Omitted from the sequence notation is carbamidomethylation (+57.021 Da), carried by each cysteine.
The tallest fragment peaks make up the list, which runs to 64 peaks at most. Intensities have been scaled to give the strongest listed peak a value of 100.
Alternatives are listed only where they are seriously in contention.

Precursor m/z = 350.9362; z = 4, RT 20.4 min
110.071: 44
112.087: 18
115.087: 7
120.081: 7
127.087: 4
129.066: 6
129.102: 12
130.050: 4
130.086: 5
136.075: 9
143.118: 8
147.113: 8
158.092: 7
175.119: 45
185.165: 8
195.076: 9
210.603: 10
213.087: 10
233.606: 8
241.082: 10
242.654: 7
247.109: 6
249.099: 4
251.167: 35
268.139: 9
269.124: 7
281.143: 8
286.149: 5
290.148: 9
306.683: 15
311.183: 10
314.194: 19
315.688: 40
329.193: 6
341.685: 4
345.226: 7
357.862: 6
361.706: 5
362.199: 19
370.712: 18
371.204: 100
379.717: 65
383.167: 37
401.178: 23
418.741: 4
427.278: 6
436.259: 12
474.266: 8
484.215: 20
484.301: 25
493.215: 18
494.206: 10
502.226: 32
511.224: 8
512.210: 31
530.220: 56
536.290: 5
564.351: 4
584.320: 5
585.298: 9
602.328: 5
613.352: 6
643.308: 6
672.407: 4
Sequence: ERDELQEGLRR [firm, 99%]
PTMs: none; Error: -0.8 ppm; Backbone bonds with an ion: 7 of 10; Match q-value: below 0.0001; From protein: Rab GTPase-binding effector protein 2 (RABEP2, Q9H5N1); Order taken from the database: E1-R2, G8-R10
Fragment ions: imm. R-NH3 112.087, y1-NH3 158.092, y1 175.119, y4-NH3++ 242.654, y4++ 251.167, b2-H2O 268.139, b2-NH3 269.124, b2 286.149, y5-H2O++ 306.683, y2-NH3 314.194, y5++ 315.688, y6-H2O++ 370.712, y6-NH3++ 371.204, y6++ 379.717, b3-H2O 383.167, b3 401.178, y3-NH3 427.278, y7++ 436.259, y4-NH3 484.301, a4 502.226, b4-H2O 512.210, b4 530.220, b5 643.308

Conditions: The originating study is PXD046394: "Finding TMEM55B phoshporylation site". Sample from Homo sapiens. The sample: strain: U2OS; material: cells; genotype: TMEM55B wild type-GFP expression (adenovirus); treatment: sodium arsenite; dose: 300 µM; time: 2 h; extract: GFP pull-down, gel band, chymotrypsin digest. MS2 spectra: HCD, acquired on Orbitrap Fusion Lumos.